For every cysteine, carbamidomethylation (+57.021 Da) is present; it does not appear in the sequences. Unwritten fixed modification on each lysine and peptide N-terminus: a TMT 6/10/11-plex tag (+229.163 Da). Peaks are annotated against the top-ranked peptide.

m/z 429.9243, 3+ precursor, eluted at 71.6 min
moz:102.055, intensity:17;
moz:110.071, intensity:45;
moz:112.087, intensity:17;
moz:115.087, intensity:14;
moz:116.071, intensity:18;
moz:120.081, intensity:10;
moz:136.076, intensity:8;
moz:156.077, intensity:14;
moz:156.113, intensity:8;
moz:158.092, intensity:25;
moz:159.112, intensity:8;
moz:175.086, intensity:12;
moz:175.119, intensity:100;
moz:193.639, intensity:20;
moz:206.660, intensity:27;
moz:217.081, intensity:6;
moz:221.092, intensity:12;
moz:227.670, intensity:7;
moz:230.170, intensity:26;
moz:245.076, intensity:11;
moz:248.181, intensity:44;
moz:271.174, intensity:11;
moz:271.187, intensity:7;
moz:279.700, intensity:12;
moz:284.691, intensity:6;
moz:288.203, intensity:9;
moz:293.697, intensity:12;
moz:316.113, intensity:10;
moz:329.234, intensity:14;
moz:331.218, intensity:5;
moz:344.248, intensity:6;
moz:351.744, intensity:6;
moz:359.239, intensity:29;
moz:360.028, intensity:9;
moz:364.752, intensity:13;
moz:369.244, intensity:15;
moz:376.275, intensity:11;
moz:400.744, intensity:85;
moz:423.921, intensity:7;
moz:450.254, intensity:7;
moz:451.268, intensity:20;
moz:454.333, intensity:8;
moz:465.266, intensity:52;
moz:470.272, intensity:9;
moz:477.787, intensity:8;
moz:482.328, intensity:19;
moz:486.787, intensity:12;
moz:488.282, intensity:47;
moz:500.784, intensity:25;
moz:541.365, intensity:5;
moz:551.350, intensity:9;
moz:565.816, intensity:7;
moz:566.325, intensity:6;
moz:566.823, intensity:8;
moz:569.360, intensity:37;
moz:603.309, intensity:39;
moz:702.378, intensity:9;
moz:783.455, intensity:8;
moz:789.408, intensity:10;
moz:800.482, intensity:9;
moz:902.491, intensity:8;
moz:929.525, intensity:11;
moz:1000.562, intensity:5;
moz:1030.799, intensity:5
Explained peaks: immonium E (102.055), immonium R-NH3 (112.087), y1-NH3 (158.092), y1 (175.119), b1²⁺ (193.639), DE-CO internal (217.081), intact tag (230.170), DE internal (245.076), y2-NH3 (271.174), b3-H2O²⁺ (284.691), y2 (288.203), b3²⁺ (293.697), DEA internal (316.113), y3 (359.239), b5²⁺ (400.744), prec-H2O³⁺ (423.921), b6²⁺ (465.266), y4-H2O (470.272), b2-NH3 (482.328), y4 (488.282), b7²⁺ (500.784), b3-NH3 (569.360), y5 (603.309), y6 (702.378), b5-NH3 (783.455), y7 (789.408), b5 (800.482), y8 (902.491), b6 (929.525), b7 (1000.562)
Top candidate: RISVDEALR
Confidence: 0.99
Modifications: only the fixed ones | Calculated mass: 1286.7509 Da | Intensity explained: 62% | Bonds covered: 8 of 8 | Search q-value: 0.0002 | Protein match: Mitogen-activated protein kinase 9 (Mapk9, Q9WTU6) | Location: 309-317 | Organism: Mus musculus | Observed mass: 1286.751 Da | Order taken from the database: none

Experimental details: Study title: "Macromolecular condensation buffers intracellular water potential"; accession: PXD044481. organism=Mus musculus. Experimental condition: material: primary lung fibroblasts; tmt channels: control, hypoosmotic, hyperosmotic, low temperature, high temperature (duplicates) mixed in one run. Proteolysis: trypsin. The spectra come from Q Exactive, and fragmentation was by HCD.